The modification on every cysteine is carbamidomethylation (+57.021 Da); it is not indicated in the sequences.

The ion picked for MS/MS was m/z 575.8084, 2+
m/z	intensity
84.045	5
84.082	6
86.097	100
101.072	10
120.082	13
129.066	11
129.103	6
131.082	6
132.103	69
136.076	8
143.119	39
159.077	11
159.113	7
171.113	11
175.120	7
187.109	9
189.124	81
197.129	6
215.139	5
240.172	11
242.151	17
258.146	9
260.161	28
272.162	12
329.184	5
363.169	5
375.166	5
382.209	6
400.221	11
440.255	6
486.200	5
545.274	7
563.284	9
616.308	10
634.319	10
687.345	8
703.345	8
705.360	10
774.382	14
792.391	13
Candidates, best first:
1) SALQYAASVAGL	0.99
Chemical formula: C51H83N13O17 | Share of listed intensity explained: 81% | Backbone bonds with an ion: 10 of 11 | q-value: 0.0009 | Measured neutral mass: 1149.602 Da | Peptide ends: one end was not made by the enzyme | Stretches of unproven order: S1-A2
Matched peaks: imm. L/I (86.097) | y2 (189.124) | y1 (132.103) | y3 (260.161) | y3-H2O (242.151) | b8-H2O (774.382) | b8 (792.391) | b3 (272.162) | b2 (159.077) | b4 (400.221) | y2-H2O (171.113) | int(AG) (129.066) | b6 (634.319) | b6-H2O (616.308) | imm. Q (101.072) | b7 (705.360) | int(ASV) (258.146) | int(SV) (187.109) | b5 (563.284) | b7-H2O (687.345) | imm. Y (136.076) | int(SV-CO) (159.113) | b5-H2O (545.274) | b4-H2O (382.209) | a2 (131.082) | int(AASV) (329.184) | int(QYA) (363.169) | imm. Q-NH3 (84.045)

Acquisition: Species sampled: Enterobacter cloacae. The sample: strain: ATCC 23355; material: cell lysate; extract: streptavidin enrichment of click-labelled proteins. The peptides come from proteins digested with trypsin. MS/MS acquired on Q Exactive Plus. Processing: isotope clusters collapsed and converted to charge 1; other peaks left as measured.